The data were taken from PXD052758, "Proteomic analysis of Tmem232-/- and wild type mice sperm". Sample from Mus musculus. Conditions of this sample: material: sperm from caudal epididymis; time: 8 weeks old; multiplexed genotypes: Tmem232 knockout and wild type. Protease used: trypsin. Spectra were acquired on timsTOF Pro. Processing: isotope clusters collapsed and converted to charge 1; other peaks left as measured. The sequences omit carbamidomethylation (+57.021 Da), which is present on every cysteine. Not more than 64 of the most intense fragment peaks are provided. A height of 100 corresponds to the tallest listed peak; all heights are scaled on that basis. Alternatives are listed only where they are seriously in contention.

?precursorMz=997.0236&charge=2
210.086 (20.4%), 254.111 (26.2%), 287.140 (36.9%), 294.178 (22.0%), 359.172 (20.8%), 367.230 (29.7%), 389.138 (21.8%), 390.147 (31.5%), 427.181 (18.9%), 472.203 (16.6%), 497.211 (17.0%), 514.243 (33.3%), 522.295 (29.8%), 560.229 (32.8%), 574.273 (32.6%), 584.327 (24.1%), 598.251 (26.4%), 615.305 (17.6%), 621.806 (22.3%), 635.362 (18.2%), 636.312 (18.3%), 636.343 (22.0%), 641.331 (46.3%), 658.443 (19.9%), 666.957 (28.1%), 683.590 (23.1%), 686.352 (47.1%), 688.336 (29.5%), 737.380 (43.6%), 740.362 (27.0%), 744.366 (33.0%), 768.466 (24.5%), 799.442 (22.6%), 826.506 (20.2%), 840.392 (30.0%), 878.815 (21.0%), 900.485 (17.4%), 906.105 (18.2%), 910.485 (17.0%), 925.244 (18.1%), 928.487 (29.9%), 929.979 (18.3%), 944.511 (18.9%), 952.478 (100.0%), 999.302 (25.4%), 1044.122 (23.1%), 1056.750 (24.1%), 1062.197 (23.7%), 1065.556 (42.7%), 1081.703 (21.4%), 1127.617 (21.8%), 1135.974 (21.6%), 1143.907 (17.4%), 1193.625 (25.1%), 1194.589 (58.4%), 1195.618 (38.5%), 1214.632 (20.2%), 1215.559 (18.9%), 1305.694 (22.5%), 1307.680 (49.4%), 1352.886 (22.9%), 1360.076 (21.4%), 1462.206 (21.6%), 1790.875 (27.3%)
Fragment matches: y2 294.178, y4 522.295, y5 636.343, y6 737.380, y8 952.478, y9 1065.556, y10 1194.589, y11 1307.680, b6 686.352, b7 799.442, b8 928.487, y15-H2O 1790.875, b8-H2O 910.485, a8 900.485
Best hit: ALCLDLLELNTTNEVFK
Reliability: 0.99
Mods: only the fixed ones | Calculated mass: 1992.0238 Da | Intensity explained: 30% | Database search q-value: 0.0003 | Source protein: Utrophin (Utrn, E9Q6R7) | Location: 2873-2889